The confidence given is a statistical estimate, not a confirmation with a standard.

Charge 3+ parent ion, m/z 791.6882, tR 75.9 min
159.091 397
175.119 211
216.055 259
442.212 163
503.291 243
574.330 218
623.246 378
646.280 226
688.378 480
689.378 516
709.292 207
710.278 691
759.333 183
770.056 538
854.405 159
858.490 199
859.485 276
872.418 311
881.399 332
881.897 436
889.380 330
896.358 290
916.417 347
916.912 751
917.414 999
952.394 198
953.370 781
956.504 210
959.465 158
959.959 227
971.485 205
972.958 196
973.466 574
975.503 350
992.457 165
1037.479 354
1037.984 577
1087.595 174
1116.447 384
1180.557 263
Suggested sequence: LTESPC[Carbamidomethyl]ALVASQYGWSGN[Deamidated]M[Oxidation]ER, fairly confident, 85%
Mods: carbamidomethylation on C6, deamidation on N18 and oxidation on M19; Elemental formula: C100H153N27O36S2; Error: +0.6 ppm; Explained intensity: 34%; Bond coverage: 9 of 20; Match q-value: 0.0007; Species: Bos taurus; Observed mass: 2372.043 Da; Residues whose order the peaks leave open: L1-A7, A10-Q12, G17-E20
What each peak is: 159.091 -> immonium W, 175.119 -> y1, 442.212 -> internal PC[Carbamidomethyl]AL, 623.246 -> y5, 646.280 -> y6-CH4SO, 710.278 -> y6, 759.333 -> b7, 854.405 -> b8-H2O, 872.418 -> b8, 889.380 -> y8-CH4SO, 896.358 -> y7, 953.370 -> y8, 971.485 -> b9, 1116.447 -> y9

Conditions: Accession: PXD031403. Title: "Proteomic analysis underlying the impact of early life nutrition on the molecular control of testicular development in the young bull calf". Species of origin: Bos taurus. The sample: material: testes parenchyma. Cleaved with trypsin. Instrument: Q Exactive, HCD.